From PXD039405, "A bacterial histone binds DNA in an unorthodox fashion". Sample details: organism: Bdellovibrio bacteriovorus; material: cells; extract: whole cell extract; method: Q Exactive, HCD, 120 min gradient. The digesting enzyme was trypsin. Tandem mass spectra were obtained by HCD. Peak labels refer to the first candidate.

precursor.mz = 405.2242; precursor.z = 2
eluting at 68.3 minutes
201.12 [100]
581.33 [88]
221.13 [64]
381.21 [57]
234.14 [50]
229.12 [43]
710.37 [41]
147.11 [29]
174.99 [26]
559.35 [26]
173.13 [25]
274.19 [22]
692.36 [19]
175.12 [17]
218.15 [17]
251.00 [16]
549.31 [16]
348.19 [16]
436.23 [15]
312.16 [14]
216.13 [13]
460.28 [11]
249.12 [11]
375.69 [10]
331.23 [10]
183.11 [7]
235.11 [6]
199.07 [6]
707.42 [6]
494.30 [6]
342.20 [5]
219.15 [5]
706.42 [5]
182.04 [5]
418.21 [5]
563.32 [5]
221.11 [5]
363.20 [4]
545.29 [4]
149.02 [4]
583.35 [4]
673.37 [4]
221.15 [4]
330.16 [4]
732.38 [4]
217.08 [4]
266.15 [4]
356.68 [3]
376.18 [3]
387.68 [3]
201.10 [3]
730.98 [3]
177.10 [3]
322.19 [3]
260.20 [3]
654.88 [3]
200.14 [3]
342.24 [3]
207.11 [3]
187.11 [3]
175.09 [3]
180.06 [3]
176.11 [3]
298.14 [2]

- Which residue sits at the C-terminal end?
  K = lysine.

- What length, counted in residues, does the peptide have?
  A total of 7 residues.

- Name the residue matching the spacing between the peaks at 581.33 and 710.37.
  gap=129.04; residue=glutamate (E); residue mass=129.04

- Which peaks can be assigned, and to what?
  - y1 +K, 147.11
- y2 +S, 234.14
- y3 +F, 381.21
- y4 +L, 494.30
- y5 +S, 581.33
- y6 +E, 710.37
- b2 +VE, 229.12
- y2-H2O, 216.13
- y3-H2O, 363.20
- y5-H2O, 563.32
- y6-H2O, 692.36
- b3-H2O, 298.14
- a2, 201.12
- internal ES-H2O, 199.07
- internal FS-CO, 207.11
- internal ES, 217.08
- internal FS, 235.11
- internal ESL-H2O, 312.16
- internal ESL, 330.16
- internal SLF, 348.19

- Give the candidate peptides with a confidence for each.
  VESLFSK (secure)

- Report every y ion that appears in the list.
  y1, y2, y3, y4, y5 and y6.

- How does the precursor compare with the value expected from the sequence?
  The theoretical value, m/z 405.2238, yields a relative error of +1.0 ppm.

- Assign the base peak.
  m/z 201.12 is assigned as a2, that is, the first 2 residues (VE), charge 1+, minus CO.

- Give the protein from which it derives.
  Poly A polymerase (B9G79_09945, A0A1Z3NDD0, Bdellovibrio bacteriovorus), residues 61 to 67.